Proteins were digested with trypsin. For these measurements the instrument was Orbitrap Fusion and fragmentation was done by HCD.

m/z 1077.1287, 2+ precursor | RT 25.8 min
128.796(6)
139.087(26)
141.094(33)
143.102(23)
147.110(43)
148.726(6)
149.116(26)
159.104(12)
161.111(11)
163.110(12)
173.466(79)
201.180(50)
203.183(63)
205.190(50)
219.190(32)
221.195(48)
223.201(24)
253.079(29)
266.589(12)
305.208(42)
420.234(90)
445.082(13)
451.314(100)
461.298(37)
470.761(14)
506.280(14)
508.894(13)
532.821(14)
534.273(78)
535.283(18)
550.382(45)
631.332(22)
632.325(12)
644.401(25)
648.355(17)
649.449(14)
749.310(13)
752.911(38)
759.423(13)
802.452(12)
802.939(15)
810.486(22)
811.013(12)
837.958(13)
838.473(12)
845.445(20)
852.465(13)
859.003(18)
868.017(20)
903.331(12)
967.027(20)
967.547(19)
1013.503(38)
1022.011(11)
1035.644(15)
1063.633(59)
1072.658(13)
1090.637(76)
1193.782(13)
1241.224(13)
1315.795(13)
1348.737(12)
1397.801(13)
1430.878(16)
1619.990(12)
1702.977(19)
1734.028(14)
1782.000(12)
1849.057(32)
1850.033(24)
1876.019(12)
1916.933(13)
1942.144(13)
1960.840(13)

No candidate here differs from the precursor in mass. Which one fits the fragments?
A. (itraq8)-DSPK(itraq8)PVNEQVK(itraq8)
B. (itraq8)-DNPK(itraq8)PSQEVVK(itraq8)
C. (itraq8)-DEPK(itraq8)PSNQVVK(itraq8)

B. Ion matches (b and y): 6 for A, 14 for B and 8 for C.

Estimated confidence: 98%
Labelled peaks:
- 420.23: b1
- 451.31: y1
- 506.28: a2
- 534.27: b2
- 550.38: y2
- 631.33: b3
- 644.40: internal NPK(itraq8)
- 649.45: y3
- 752.91: b8^2
- 802.45: b9^2
- 810.49: y9^2
- 859.00: y10-NH3^2
- 1063.63: b4
- 1090.64: y7
- 1619.99: y9
- 1702.98: b10
- 1734.03: y10